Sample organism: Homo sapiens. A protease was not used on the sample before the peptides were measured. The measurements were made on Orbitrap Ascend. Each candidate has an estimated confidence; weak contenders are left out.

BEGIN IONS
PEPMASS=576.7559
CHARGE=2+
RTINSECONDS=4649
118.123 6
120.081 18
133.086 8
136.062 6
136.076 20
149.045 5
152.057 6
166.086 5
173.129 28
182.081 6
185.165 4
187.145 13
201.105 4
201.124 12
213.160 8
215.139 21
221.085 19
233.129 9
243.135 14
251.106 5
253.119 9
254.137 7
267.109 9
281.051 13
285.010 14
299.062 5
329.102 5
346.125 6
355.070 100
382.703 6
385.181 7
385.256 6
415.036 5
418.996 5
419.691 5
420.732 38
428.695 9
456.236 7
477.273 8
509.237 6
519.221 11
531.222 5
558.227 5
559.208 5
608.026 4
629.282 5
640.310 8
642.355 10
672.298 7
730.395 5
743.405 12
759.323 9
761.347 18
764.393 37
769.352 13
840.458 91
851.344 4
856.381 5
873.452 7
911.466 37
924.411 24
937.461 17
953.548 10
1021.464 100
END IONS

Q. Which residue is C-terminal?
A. Phenylalanine, i.e. F.

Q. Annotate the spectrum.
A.
- 166.086: y1 +F
- 253.119: y2 +S
- 519.221: y4 +HE
- 761.347: y6 +LE
- 924.411: y7 +Y
- 1021.464: y8 +P
- 251.106: y4-H2O++
- 201.105: a2
- 509.237: int. LEHE
- 640.310: int. PYLEH
- 769.352: int. PYLEHE
- 120.081: F immonium
- 136.076: Y immonium

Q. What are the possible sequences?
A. {"MPYLEHESF": "99%"}

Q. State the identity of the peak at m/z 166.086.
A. Ion y1 is the peak at m/z 166.086: the last residue (F), charge 1+.

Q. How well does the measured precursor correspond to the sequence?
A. Using the theoretical m/z of 576.7551, one obtains an error of +1.3 ppm.